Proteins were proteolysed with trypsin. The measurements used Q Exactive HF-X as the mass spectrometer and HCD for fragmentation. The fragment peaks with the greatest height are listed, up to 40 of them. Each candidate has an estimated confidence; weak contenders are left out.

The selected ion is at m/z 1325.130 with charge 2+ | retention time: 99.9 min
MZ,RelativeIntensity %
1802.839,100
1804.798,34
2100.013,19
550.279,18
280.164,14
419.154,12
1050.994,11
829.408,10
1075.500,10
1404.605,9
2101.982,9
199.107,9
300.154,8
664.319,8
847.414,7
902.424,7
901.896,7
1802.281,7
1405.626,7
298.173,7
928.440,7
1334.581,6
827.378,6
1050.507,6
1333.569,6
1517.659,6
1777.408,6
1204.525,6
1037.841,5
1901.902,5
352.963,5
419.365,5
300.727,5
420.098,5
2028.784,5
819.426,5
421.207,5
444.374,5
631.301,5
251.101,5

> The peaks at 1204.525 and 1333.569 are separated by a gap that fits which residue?
A gap of 129.044 fits glutamate (E), residue mass 129.043.

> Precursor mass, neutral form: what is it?
In daltons, 2648.245, from (m/z − 1.00728) × 2.

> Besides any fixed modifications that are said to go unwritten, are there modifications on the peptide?
Negative.

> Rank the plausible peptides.
YSIGEPTVPSTLAEEFTYNPFMR (prob. 0.99)

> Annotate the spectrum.
y15 (1802.84); y4 (550.28); int PTV-H2O (280.16); b8-H2O (829.41); y8 (1075.50); y11 (1404.61); int PT (199.11); int IGE (300.15); y5 (664.32); b8 (847.41); int PTV (298.17); y7 (928.44); y10 iso1 (1334.58); y6 (827.38); y18^2 (1050.51); y10 (1333.57); y9 (1204.53); y16 (1901.90); a8 (819.43); b4 (421.21); b2 (251.10)

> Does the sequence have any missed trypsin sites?
None present.